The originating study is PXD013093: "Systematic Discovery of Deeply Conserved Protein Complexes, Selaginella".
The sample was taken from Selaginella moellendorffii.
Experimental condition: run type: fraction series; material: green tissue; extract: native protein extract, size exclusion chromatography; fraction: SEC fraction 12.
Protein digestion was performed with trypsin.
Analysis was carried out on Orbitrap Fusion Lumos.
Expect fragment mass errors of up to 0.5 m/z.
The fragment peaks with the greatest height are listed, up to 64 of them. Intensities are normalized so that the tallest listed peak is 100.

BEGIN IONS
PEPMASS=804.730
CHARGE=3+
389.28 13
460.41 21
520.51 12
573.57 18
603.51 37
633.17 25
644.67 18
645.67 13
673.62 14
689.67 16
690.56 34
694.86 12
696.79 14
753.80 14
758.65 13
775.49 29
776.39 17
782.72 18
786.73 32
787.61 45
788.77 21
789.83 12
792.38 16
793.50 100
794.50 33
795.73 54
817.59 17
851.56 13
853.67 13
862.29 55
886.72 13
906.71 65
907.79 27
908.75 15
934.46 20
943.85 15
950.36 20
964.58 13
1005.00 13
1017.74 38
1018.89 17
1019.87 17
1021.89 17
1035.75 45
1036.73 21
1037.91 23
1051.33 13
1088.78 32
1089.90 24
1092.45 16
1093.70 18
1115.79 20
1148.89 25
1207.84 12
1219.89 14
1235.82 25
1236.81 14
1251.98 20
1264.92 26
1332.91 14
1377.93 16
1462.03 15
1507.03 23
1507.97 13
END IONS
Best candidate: LAINDYPYAADGLEIW[Trp->Kynurenin]DAIER
Conf.: fairly confident, 90%
PTMs: oxidation to kynurenine on W16; Molecular formula: C109H162N26O36; Theoretical neutral mass: 2411.1645 Da; Intensity explained: 49%; Bonds covered: 10 of 20; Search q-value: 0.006; Taxon: Selaginella moellendorffii; Precursor neutral mass: 2411.168 Da
Ion assignments: 603.51 -> y5+; 633.17 -> b12++; 689.67 -> b13++; 690.56 -> b6+; 696.79 -> y12++; 787.61 -> b7+; 788.77 -> b7+ isotope; 793.50 -> y6+; 794.50 -> y6+ isotope; 862.29 -> y15++; 906.71 -> y7+; 907.79 -> y7+ isotope; 943.85 -> y16++; 1017.74 -> y8-H2O+; 1018.89 -> y8-H2O+ isotope; 1035.75 -> y8+; 1036.73 -> y8+ isotope; 1148.89 -> y9+; 1207.84 -> b11+; 1264.92 -> b12+; 1377.93 -> b13+; 1507.03 -> b14+; 1507.97 -> b14+ isotope